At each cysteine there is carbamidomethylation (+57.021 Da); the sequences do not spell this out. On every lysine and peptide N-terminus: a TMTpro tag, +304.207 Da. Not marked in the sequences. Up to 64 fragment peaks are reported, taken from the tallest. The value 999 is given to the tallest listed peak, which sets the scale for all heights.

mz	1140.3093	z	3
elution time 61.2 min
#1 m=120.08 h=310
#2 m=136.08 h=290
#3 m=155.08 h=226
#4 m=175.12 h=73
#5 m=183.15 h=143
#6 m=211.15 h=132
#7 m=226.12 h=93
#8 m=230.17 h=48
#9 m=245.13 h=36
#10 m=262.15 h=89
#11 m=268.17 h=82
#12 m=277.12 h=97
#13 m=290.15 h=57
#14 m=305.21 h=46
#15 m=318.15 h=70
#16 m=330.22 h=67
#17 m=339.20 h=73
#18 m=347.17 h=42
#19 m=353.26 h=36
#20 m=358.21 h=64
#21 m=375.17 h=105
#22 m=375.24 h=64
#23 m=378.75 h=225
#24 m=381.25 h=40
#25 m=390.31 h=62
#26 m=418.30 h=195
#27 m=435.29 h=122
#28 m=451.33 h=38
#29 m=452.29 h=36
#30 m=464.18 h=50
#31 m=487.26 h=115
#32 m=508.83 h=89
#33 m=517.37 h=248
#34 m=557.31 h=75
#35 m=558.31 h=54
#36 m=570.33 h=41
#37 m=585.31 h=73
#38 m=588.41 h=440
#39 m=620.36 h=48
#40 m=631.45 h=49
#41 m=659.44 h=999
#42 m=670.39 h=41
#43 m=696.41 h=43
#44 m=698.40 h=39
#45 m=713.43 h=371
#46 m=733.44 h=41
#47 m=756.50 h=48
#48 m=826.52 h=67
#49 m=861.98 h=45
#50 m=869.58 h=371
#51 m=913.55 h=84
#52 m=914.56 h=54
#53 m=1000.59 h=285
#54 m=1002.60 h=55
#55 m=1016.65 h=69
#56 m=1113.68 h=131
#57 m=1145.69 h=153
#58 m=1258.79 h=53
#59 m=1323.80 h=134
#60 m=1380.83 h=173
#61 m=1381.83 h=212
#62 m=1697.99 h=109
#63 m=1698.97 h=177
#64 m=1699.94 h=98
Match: LVAAPLFELYDNAPGYGPIISSLPQLLSR (near certain, 99%)
Modified residues: only the fixed ones
Elemental formula: C154[13C]7H253N35[15N]2O44
Monoisotopic mass: 3417.8873 Da
Explained intensity: 80%
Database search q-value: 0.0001
Protein: Cleavage and polyadenylation specificity factor subunit 5 (Nudt21, Q9CQF3)
Residues: 193-221
Organism: Mus musculus
Order not shown by the fragments: Y10-Y16, P18-I19, P24-L26
Identified fragments: [(659.44, "b4"), (588.41, "b3"), (713.43, "y6"), (869.58, "b6"), (120.08, "imm. F"), (136.08, "imm. Y"), (1000.59, "y9"), (517.37, "b2"), (155.08, "internal PG"), (1381.83, "y13 iso1"), (418.30, "b1"), (1380.83, "y13"), (1145.69, "b8"), (183.15, "internal PL-CO"), (1323.80, "y12"), (211.15, "internal PL"), (1113.68, "y10"), (487.26, "internal PLFE"), (375.17, "internal PGYG"), (277.12, "internal FE"), (226.12, "internal PQ"), (262.15, "y2"), (913.55, "y8"), (268.17, "internal GPI"), (175.12, "y1"), (339.20, "internal LPQ"), (585.31, "internal PGYGPI"), (318.15, "internal PGY"), (1016.65, "b7"), (826.52, "y7"), (375.24, "y3"), (358.21, "y3-NH3"), (390.31, "a1"), (1258.79, "b9"), (464.18, "internal YDNA"), (631.45, "a4"), (756.50, "b5"), (305.21, "intact tag"), (696.41, "y6-NH3"), (381.25, "internal GPII"), (452.29, "internal LPQL"), (245.13, "y2-NH3")]

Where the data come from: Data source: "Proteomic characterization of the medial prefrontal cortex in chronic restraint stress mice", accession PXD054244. Taxonomy: Mus musculus. The sample: material: medial prefrontal cortex. The proteins had been digested by trypsin. These spectra were measured on Orbitrap Fusion Lumos.